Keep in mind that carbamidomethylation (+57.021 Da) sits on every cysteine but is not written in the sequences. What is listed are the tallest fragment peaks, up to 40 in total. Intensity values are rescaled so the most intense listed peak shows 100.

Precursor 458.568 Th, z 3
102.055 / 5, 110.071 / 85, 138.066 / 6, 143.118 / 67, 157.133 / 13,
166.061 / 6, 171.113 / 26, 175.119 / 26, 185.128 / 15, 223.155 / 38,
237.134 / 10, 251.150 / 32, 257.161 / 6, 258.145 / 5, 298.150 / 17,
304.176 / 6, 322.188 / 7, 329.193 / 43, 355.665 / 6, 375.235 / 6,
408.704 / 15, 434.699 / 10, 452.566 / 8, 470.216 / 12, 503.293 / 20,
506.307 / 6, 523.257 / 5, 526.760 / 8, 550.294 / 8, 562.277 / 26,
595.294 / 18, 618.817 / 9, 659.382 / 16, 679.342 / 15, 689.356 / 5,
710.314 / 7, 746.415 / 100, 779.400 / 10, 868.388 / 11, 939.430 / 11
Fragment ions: 175.12 = y1 +R, 329.19 = y3 +PG, 595.29 = y5 +HE, 298.15 = y5²⁺, 710.31 = y6 +D, 355.67 = y6²⁺, 868.39 = y8 +SA, 434.70 = y8²⁺, 939.43 = y9 +A, 470.22 = y9²⁺, 526.76 = y10²⁺ +L, 562.28 = y11²⁺ +A, 618.82 = y12²⁺ +L, 251.15 = b2 +HL, 322.19 = b3 +A, 506.31 = b5 +LA, 779.40 = b8 +SAD, 523.26 = b10²⁺ +HE, 304.18 = b3-H2O, 223.16 = a2, 452.57 = precursor-H2O³⁺, 157.13 = int LA-CO, 185.13 = int LA, 102.06 = immonium E, 110.07 = immonium H
Candidate: HLALASADHEPGR (secure)
Modifications: none; Elemental formula: C58H92N20O19; Matched intensity: 58%; Backbone bonds with an ion: 9 of 12; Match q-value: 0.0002; Precursor neutral mass: 1372.682 Da
Probable co-eluting peptide: AVSGVQTVR, charge 2, m/z 458.76; its peaks: 171.11 = b2, 258.15 = b3, 375.24 = y3, 503.29 = y4, 659.38 = y6, 746.42 = y7

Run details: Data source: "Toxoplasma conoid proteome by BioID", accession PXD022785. Derived from Toxoplasma gondii RH. Conditions of this sample: strain: RH Δku80 TATi; material: tachyzoites; treatment: biotin; dose: 150 µM; time: 24 h; medium: ED1 medium in human foreskin fibroblasts; extract: streptavidin pulldown. Enzyme used for proteolysis: trypsin. The peptides were measured on Q Exactive.